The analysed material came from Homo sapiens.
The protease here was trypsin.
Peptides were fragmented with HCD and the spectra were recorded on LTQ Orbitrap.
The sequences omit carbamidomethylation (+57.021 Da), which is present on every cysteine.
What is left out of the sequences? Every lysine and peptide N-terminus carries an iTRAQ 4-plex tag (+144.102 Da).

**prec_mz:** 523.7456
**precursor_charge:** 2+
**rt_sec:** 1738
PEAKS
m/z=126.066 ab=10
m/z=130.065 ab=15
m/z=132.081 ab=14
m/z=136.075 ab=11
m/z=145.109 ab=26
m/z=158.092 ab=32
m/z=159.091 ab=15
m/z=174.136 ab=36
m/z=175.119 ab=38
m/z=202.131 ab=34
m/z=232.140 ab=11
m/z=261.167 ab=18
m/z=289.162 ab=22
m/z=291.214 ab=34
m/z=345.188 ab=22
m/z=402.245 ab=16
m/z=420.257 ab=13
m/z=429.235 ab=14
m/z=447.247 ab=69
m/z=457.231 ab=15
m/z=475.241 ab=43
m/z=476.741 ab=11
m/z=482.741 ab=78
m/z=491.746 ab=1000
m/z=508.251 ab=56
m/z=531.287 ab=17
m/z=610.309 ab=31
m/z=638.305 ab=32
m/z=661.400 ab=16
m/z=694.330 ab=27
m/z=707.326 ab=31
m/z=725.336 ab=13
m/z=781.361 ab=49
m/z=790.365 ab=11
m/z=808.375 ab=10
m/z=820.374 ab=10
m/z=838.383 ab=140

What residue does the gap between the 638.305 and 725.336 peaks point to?
A residue mass of 87.032, that of serine (S), matches the observed gap of 87.031.

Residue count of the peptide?
Residues: 7.

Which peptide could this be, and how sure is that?
GSWYSM(ox)R (0.99)

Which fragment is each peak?
136.075 → imm. Y
145.109 → whole tag
158.092 → y1-NH3
159.091 → imm. W
174.136 → a1
175.119 → y1
202.131 → b1
261.167 → a2
289.162 → b2
345.188 → y3-CH4SO
447.247 → a3
457.231 → b3-H2O
475.241 → b3
491.746 → parent-CH4SO^2+
508.251 → y4-CH4SO
610.309 → a4
638.305 → b4
694.330 → y5-CH4SO
707.326 → b5-H2O
725.336 → b5
781.361 → y6-CH4SO
808.375 → b6-CH4SO

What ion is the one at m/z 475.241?
Identity of m/z 475.241: b3 - the first 3 residues (GSW), charge 1+.

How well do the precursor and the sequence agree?
theoretical_mz=523.7459; error=-0.6 ppm.